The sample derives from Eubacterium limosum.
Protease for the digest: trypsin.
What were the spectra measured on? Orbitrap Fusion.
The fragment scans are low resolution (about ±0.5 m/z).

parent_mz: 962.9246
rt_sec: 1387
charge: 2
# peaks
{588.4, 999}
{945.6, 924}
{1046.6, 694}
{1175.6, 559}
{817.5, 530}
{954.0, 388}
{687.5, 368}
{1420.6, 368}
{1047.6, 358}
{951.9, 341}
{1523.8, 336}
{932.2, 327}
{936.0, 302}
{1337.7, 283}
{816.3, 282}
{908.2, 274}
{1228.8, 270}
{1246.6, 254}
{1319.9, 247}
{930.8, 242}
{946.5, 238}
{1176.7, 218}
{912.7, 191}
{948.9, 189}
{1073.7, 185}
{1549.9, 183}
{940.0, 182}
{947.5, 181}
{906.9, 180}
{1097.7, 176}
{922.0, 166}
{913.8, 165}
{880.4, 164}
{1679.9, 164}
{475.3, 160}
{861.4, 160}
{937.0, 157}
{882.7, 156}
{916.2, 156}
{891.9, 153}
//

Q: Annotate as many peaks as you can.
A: 588.4 (y5), 687.5 (y6 +V), 816.3 (y7 +E), 945.6 (y8 +E), 1046.6 (y9 +T), 1175.6 (y10 +E), 1246.6 (y11 +A), 1420.6 (y13 +SS), 1549.9 (y14 +E), 1337.7 (b12), 1228.8 (y11-H2O), 861.4 (b8-H2O), 954.0 (precursor-H2O 2+), 946.5 (y8 isotope), 1047.6 (y9 isotope), 1176.7 (y10 isotope)

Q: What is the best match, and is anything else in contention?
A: VM[+15.9949]EESSAETEEVNAVER
Estimated confidence: very strong

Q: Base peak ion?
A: The peak at m/z 588.4 is assigned to y5, which represents the last 5 residues (NAVER), charge 1+.

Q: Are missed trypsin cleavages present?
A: It has none.